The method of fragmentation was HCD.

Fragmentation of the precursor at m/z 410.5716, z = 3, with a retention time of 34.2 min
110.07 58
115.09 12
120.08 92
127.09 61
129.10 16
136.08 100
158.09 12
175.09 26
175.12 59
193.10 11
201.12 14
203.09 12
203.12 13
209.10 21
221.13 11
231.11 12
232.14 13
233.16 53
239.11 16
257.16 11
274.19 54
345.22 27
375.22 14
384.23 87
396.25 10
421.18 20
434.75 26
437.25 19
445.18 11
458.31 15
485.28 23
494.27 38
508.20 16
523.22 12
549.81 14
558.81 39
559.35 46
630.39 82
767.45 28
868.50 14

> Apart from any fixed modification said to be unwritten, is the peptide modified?
None to report.

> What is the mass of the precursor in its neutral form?
In daltons, 1228.693, from (m/z − 1.00728) × 3.

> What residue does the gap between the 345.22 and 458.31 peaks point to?
The observed gap, 113.09, agrees with the residue mass of leucine or isoleucine (L/I), 113.08.

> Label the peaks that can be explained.
175.12 (y1), 232.14 (y2), 345.22 (y3), 458.31 (y4), 559.35 (y5), 630.39 (y6), 767.45 (y7), 384.23 (y7²⁺), 868.50 (y8), 434.75 (y8²⁺), 485.28 (y9²⁺), 558.81 (y10²⁺), 158.09 (y1-NH3), 375.22 (y7-H2O²⁺), 549.81 (y10-H2O²⁺), 233.16 (a2), 209.10 (int HA), 239.11 (int TH), 110.07 (immonium H), 120.08 (immonium F)

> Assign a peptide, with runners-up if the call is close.
IFTTHATLLGR
Estimated probability: 0.99

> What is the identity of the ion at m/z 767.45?
The annotation at m/z 767.45 is y7, which stands for the last 7 residues (HATLLGR), charge 1+.

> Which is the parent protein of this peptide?
Glycogen [starch] synthase, muscle (GYS1, P13807), residues 201 to 211 (not unique: other genes encoding it, 1).

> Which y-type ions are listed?
y1, y2, y3, y4, y5, y6, y7, y8, y9 and y10.

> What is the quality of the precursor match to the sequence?
Referenced to the computed m/z of 410.5715, the error is +0.1 ppm.